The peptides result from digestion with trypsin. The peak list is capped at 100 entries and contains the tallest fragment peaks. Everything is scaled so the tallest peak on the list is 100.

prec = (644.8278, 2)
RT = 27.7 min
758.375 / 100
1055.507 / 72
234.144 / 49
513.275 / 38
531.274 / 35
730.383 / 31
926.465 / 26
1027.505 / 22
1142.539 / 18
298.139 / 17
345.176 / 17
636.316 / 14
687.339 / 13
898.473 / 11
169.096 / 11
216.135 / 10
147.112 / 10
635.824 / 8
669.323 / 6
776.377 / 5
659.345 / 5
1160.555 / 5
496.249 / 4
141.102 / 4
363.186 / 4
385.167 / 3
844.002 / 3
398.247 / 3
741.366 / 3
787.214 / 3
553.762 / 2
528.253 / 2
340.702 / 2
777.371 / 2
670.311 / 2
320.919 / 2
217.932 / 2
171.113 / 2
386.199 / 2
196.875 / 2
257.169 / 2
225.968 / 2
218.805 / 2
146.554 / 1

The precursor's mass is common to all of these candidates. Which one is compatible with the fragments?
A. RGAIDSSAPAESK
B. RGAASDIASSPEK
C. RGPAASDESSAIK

It's A: RGAIDSSAPAESK. In terms of matched b and y ions, the counts are 14 for A, 2 for B and 2 for C.

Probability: 99%
Peaks accounted for:
int(AP-CO)	141.10
y1	147.11
int(AP)	169.10
y2-H2O	216.14
y2	234.14
a3	257.17
int(PAE)	298.14
y7++	345.18
y3	363.19
int(PAES)	385.17
b4	398.25
b5-NH3	496.25
b5	513.28
b11++	528.25
y5	531.27
precursor-H2O++	635.82
precursor-NH3++	636.32
a7	659.35
b7-H2O	669.32
b7-NH3	670.31
b7	687.34
a8	730.38
b8	758.38
y8	776.38
a10	898.47
b10	926.47
a11	1027.51
b11	1055.51
b12	1142.54